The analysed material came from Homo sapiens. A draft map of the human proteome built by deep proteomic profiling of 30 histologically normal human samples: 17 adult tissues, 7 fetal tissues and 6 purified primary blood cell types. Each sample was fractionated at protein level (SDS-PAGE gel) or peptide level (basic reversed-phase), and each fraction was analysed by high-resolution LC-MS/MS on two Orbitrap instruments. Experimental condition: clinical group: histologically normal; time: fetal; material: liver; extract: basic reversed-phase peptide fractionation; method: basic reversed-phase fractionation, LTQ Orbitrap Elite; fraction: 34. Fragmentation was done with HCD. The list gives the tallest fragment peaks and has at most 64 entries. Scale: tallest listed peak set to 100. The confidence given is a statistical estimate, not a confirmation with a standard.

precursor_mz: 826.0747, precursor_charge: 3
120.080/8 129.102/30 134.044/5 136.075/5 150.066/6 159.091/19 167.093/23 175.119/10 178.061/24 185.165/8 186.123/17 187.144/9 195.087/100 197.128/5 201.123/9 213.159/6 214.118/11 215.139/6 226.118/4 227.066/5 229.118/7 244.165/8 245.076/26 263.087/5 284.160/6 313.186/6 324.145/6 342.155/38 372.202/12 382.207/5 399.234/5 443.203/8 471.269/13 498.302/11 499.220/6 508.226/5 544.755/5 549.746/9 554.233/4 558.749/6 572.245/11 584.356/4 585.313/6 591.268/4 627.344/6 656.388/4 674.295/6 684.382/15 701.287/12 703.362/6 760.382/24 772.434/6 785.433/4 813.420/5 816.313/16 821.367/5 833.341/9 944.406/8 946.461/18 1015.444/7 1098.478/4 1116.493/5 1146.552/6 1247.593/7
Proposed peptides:
* GHFTEEDKATITSLWGKVNVED, probability 99%
Modifications: none; Calculated mass: 2475.1918 Da; Observed mass: 2475.202 Da; Order not shown by the fragments: G1-H2, I11-L14, K17-V20
Assigned peaks: 195.087 = b2 | 342.155 = b3 | 245.076 = y2-H2O | 760.382 = y7 | 167.093 = a2 | 159.091 = imm(W) | 946.461 = y8 | 186.123 = internal-GK | 816.313 = b7 | 471.269 = internal-WGKV | 372.202 = internal-WGK | 701.287 = b6 | 214.118 = internal-VN | 572.245 = b5 | 549.746 = b10-H2O++ | 187.144 = internal-TI-CO | 201.123 = internal-SL | 443.203 = b4 | 120.080 = imm(F) | 944.406 = b8 | 1015.444 = b9 | 229.118 = internal-VE | 558.749 = b10++ | 215.139 = internal-TI | 703.362 = y6 | 324.145 = b3-H2O | 313.186 = internal-VNV | 499.220 = b9-H2O++ | 399.234 = internal-GKVN | 134.044 = y1 | 1116.493 = b10 | 197.128 = internal-TI-H2O | 263.087 = y2 | 508.226 = b9++ | 554.233 = b5-H2O | 1098.478 = b10-H2O